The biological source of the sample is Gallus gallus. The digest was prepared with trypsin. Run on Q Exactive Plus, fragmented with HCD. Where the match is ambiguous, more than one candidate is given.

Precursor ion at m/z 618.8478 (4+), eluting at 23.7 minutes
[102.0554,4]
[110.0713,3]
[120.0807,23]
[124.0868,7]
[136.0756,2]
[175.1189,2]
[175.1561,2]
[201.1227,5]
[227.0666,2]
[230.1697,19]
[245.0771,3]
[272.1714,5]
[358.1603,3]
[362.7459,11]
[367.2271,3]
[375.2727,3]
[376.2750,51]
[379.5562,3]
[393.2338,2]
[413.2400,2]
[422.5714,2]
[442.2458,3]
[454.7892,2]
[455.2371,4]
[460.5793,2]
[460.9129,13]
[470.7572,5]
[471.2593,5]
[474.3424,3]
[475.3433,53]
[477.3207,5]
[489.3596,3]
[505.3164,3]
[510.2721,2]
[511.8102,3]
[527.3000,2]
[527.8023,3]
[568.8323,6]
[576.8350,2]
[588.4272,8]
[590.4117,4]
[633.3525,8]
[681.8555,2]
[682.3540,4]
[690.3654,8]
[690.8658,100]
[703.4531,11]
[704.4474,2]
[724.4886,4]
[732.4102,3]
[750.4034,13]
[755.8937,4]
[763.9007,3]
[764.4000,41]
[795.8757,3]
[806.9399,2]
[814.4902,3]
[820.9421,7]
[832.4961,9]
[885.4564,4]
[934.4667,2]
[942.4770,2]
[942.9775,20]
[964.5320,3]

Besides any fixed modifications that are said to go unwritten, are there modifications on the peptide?
Yes - a TMT 6/10/11-plex tag on the N-terminus, a TMT 6/10/11-plex tag on K2 and a TMT 6/10/11-plex tag on K15.

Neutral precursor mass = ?
2471.362 Da = 4 × (m/z − 1.00728).

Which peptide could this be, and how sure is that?
1. (tmt)-HK(tmt)PSNNEDFIEDIVK(tmt) - 99%

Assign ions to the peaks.
  376.28 y1
  475.34 y2
  588.43 y3
  703.45 y4
  832.50 y5
  367.23 b1
  724.49 b2
  362.75 b2 2+
  454.79 b4 2+
  511.81 b5 2+
  568.83 b6 2+
  379.56 b6 3+
  633.35 b7 2+
  422.57 b7 3+
  690.87 b8 2+
  460.91 b8 3+
  764.40 b9 2+
  820.94 b10 2+
  885.46 b11 2+
  942.98 b12 2+
  814.49 y5-H2O
  681.86 b8-H2O 2+
  682.35 b8-NH3 2+
  755.89 b9-NH3 2+
  934.47 b12-NH3 2+
  227.07 int ED-H2O
  245.08 int ED
  358.16 int IED
  102.06 imm(E)
  110.07 imm(H)
  120.08 imm(F)
  230.17 whole tag